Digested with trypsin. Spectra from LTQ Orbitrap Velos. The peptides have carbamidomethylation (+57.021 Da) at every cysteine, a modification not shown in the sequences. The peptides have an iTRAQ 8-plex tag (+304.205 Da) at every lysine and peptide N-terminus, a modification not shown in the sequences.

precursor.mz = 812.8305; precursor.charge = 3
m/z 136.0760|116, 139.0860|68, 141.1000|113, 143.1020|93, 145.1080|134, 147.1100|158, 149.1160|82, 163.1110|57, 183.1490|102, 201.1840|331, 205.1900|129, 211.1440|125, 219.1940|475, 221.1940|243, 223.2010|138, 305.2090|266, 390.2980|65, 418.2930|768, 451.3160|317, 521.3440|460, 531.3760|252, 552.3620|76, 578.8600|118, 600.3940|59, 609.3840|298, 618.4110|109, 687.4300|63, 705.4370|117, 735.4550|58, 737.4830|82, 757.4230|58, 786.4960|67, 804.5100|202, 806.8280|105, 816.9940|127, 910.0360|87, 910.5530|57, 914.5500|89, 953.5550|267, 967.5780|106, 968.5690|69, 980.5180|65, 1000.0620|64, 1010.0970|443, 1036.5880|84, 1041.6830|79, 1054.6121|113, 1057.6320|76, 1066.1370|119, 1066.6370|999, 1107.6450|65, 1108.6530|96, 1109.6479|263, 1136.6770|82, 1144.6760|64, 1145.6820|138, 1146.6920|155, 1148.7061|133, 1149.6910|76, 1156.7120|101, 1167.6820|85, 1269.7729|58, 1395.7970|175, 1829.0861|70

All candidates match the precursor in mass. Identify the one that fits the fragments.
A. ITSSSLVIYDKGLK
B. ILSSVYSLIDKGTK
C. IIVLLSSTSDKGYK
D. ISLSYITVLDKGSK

Option B, ILSSVYSLIDKGTK. b and y ions matched to peaks: 3 for A, 22 for B, 6 for C and 6 for D.

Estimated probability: 0.99
Peaks accounted for: 418.29 [b1] | 521.34 [y4++] | 1010.10 [y13++] | 451.32 [y1] | 609.38 [y3] | 953.56 [y12++] | 305.21 [whole tag] | 531.38 [b2] | 804.51 [b5] | 1395.80 [b10] | 816.99 [y9++] | 578.86 [y5++] | 705.44 [b4] | 136.08 [immonium Y] | 1054.61 [b7] | 618.41 [b3] | 967.58 [b6] | 806.83 [p-H2O+++] | 1156.71 [y5] | 914.55 [b11++] | 910.04 [y11++] | 1167.68 [b8] | 1036.59 [b7-H2O] | 1041.68 [y4] | 552.36 [y2] | 1149.69 [b8-H2O] | 786.50 [b5-H2O] | 390.30 [a1] | 687.43 [b4-H2O] | 600.39 [b3-H2O] | 735.46 [y8++]